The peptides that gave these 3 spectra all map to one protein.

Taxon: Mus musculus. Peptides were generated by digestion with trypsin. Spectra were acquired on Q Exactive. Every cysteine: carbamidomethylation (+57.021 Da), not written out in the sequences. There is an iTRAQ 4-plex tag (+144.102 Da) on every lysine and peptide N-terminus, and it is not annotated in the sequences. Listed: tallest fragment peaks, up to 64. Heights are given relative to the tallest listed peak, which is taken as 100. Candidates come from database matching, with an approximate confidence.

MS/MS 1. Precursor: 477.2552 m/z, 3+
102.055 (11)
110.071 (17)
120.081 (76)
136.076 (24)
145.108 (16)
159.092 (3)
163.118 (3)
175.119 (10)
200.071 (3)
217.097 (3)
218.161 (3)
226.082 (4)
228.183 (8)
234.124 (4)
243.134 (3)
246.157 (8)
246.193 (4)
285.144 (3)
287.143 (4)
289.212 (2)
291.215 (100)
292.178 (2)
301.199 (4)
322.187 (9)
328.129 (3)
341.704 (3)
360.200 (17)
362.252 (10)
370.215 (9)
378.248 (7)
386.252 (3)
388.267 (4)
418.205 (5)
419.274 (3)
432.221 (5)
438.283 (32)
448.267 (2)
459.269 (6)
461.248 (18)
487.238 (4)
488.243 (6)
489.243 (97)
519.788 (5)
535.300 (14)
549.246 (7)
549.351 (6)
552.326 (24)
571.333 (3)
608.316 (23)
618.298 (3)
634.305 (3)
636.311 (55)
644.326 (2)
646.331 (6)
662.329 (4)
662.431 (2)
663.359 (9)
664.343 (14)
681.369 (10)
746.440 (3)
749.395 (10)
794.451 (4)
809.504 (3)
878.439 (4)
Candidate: TNEFLENFK
Match probability: 99%
Identified fragments: 291.215 y1+; 438.283 y2+; 552.326 y3+; 681.369 y4+; 794.451 y5+; 246.157 b1+; 360.200 b2+; 489.243 b3+; 636.311 b4+; 749.395 b5+; 878.439 b6+; 535.300 y3-NH3+; 663.359 y4-H2O+; 664.343 y4-NH3+; 618.298 b4-H2O+; 218.161 a1+; 461.248 a3+; 608.316 a4+; 243.134 int. LE; 102.055 E immonium; 120.081 F immonium; 145.108 tag ion

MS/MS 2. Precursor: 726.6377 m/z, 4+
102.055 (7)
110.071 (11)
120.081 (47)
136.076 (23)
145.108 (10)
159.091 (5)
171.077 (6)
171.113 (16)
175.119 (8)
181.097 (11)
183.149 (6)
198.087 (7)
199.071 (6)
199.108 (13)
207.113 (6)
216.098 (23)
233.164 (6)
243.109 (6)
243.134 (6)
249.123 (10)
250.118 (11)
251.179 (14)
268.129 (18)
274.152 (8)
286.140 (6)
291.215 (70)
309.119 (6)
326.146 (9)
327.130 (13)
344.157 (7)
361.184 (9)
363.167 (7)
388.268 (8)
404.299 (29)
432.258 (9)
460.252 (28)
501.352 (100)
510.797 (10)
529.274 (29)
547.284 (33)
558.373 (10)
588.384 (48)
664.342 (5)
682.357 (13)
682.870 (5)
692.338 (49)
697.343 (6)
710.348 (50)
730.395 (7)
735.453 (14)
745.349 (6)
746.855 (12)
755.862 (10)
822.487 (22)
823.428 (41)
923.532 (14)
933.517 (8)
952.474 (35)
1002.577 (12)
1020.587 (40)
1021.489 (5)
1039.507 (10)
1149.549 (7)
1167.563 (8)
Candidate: ESVSYLESQQNTFLIPTSFSPLK
Match probability: 99%
Identified fragments: 291.215 y1+; 404.299 y2+; 501.352 y3+; 251.179 y3++; 588.384 y4+; 735.453 y5+; 822.487 y6+; 923.532 y7+; 1020.587 y8+; 510.797 y8++; 274.152 b1+; 361.184 b2+; 460.252 b3+; 547.284 b4+; 710.348 b5+; 823.428 b6+; 952.474 b7+; 1039.507 b8+; 1167.563 b9+; 1002.577 y8-H2O+; 529.274 b4-H2O+; 692.338 b5-H2O+; 1021.489 b8-H2O+; 1149.549 b9-H2O+; 432.258 a3+; 682.357 a5+; 171.113 int. PT-CO; 181.097 int. PT-H2O; 198.087 int. SQ-H2O; 199.108 int. PT; 216.098 int. SQ; 243.109 int. QN; 243.134 int. LE; 249.123 int. TF; 268.129 int. PTS-H2O; 286.140 int. PTS; 326.146 int. SQQ-H2O; 344.157 int. SQQ; 363.167 int. NTF; 102.055 E immonium; 120.081 F immonium; 136.076 Y immonium; 145.108 tag ion

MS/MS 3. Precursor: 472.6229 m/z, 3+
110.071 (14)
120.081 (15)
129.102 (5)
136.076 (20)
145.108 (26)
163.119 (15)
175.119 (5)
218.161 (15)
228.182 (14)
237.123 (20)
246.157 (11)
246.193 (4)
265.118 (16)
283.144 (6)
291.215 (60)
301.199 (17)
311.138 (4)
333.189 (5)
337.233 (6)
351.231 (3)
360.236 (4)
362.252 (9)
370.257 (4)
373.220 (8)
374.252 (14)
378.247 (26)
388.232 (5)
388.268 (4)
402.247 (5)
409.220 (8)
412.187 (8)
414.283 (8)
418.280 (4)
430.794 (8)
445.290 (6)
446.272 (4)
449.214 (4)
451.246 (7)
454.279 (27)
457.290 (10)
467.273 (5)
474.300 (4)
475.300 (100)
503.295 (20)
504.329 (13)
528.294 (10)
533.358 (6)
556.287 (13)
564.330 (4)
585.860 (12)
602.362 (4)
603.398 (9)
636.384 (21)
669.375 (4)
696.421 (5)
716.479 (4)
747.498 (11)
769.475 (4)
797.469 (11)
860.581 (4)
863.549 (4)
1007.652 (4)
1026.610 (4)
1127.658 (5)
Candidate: TYFLKPSK
Match probability: 99%
Identified fragments: 291.215 y1+; 378.247 y2+; 475.300 y3+; 747.498 y4+; 374.252 y4++; 860.581 y5+; 430.794 y5++; 1007.652 y6+; 504.329 y6++; 585.860 y7++; 246.157 b1+; 409.220 b2+; 556.287 b3+; 669.375 b4+; 360.236 y2-H2O+; 457.290 y3-H2O+; 218.161 a1+; 528.294 a3+; 283.144 int. YF-CO; 311.138 int. YF; 370.257 int. KP; 533.358 int. FLK; 696.421 int. YFLK; 120.081 F immonium; 136.076 Y immonium; 145.108 tag ion

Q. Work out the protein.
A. Protein NipSnap homolog 3B (Nipsnap3b, Q9CQE1).

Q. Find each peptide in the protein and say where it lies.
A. TYFLKPSK (41-48), TNEFLENFK (49-57), ESVSYLESQQNTFLIPTSFSPLK (225-247).

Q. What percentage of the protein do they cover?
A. They cover 40 of 247 residues (16%).